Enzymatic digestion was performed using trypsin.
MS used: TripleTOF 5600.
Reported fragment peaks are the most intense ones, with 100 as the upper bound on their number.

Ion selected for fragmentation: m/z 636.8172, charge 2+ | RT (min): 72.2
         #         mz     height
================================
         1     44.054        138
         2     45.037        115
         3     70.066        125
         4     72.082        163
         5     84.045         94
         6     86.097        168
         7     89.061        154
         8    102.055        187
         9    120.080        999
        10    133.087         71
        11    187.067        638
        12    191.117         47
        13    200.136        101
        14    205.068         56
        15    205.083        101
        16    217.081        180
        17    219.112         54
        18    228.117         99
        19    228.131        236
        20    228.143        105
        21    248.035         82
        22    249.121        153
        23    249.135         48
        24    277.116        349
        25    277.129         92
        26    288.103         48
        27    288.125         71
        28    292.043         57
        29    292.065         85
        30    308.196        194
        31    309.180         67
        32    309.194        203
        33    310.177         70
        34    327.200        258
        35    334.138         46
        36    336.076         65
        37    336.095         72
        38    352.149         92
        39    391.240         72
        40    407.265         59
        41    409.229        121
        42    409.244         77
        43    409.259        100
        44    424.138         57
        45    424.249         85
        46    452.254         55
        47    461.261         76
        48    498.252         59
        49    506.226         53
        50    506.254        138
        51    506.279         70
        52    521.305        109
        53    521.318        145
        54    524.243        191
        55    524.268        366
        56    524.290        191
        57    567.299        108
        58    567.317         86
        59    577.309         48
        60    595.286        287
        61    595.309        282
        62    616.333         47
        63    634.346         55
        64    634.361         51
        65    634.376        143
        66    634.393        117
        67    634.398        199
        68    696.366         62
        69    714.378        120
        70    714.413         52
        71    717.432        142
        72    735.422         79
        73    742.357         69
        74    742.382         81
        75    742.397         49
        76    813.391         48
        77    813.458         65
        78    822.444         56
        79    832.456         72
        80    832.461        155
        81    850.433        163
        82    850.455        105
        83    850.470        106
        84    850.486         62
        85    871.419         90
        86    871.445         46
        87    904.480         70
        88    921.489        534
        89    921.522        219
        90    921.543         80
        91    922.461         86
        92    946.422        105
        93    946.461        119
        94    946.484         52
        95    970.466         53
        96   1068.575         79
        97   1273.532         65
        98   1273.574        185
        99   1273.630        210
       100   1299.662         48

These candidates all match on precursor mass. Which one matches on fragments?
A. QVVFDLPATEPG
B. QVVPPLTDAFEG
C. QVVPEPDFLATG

Pick B, QVVPPLTDAFEG. A count of matched b and y ions gives 3 for A, 12 for B and 4 for C.

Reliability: 0.99
Peak assignments: {"immonium F": 120.080, "y2-H2O": 187.067, "b9": 921.489, "int. PPLTD": 524.268, "int. PPLTDA": 595.309, "b3": 327.200, "b2": 228.131, "b3-H2O": 309.194, "int. PPL": 308.196, "immonium E": 102.055, "immonium L/I": 86.097, "immonium V": 72.082, "b7-H2O": 717.432, "immonium P": 70.066, "y9": 946.461, "b6": 634.393, "b5": 521.305, "b8": 850.470, "a2": 200.136, "y2": 205.083, "immonium E-H2O": 84.045, "y3": 352.149, "b4": 424.249, "b10": 1068.575, "b7": 735.422, "int. PPLT": 409.244, "b8-H2O": 832.456, "b9-NH3": 904.480, "b3-NH3": 310.177, "int. VPPL": 407.265, "int. PLTDA": 498.252, "y3-H2O": 334.138}